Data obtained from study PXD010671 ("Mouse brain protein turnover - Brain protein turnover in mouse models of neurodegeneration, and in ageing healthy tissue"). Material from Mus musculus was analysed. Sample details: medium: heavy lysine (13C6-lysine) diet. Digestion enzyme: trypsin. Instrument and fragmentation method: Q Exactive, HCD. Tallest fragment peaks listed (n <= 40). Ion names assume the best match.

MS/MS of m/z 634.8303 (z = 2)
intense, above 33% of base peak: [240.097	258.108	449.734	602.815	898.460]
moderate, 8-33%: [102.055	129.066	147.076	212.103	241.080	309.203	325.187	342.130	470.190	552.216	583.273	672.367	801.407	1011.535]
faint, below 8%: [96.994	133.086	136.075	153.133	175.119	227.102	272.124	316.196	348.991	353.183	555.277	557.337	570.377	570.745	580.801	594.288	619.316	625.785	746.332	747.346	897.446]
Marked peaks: {"153.133": "y1 +K[+6.0201]", "316.196": "y2 +Y", "557.337": "y4 +QL", "672.367": "y5 +D", "801.407": "y6 +E", "898.460": "y7 +P", "449.734": "y7^2", "1011.535": "y8 +I", "258.108": "b2 +EQ", "240.097": "b2-H2O", "241.080": "b2-NH3", "353.183": "b3-H2O", "102.055": "a1", "227.102": "int. PE", "342.130": "int. PED", "470.190": "int. PEDQ", "583.273": "int. PEDQL", "746.332": "int. PEDQLY", "136.075": "Imm-Y"}
Call: EQIPEDQLYK[+6.0201], 99%
PTMs: a heavy SILAC label on K10
Chemical formula: C50[13C]6H87N13O20
Monoisotopic mass: 1267.6392 Da
Precursor mass error: +5.4 ppm
Matched intensity: 67%
Bonds covered: 7 of 9
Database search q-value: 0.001
Source protein: Calcium-transporting ATPase (Atp2b3, Q0VF55)
Measured neutral mass: 1267.646 Da
Residues whose order the peaks leave open: E1-Q2, Q7-L8